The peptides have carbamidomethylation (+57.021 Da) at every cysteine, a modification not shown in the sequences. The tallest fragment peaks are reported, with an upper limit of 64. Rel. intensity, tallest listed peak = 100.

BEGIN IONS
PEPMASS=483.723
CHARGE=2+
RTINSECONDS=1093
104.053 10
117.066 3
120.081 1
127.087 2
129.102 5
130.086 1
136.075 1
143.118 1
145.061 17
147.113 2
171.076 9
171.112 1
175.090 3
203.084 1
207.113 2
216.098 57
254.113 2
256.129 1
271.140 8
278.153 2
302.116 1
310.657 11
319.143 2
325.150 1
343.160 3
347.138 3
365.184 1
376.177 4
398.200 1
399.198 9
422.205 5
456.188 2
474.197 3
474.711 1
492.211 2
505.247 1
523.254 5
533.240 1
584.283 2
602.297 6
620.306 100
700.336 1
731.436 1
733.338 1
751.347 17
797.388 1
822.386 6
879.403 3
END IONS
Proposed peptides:
#1 SGAMPTGSMK (99%)
Modifications: none
Elemental formula: C38H67N11O14S2
Monoisotopic mass: 965.4310 Da
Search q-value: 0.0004
Measured neutral mass: 965.431 Da
Termini: one end was not made by the enzyme
Stretches of unproven order: none
Peak annotations:
m/z 147.11: y1+
m/z 278.15: y2+
m/z 365.18: y3+
m/z 422.21: y4+
m/z 523.25: y5+
m/z 620.31: y6+
m/z 310.66: y6++
m/z 751.35: y7+
m/z 376.18: y7++
m/z 822.39: y8+
m/z 879.40: y9+
m/z 145.06: b2+
m/z 216.10: b3+
m/z 347.14: b4+
m/z 129.10: y1-H2O+
m/z 130.09: y1-NH3+
m/z 505.25: y5-H2O+
m/z 602.30: y6-H2O+
m/z 733.34: y7-H2O+
m/z 117.07: a2+
m/z 319.14: a4+
m/z 175.09: AM-CO internal
m/z 203.08: AM internal
m/z 256.13: PTG internal
m/z 343.16: PTGS internal
m/z 474.20: PTGSM internal
m/z 104.05: imm(M)

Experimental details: The sample: run type: standard; material: synthetic tryptic peptide pool. Fragmentation was carried out by HCD, with Orbitrap Fusion ETD as the instrument. The sample consists of synthetic peptides.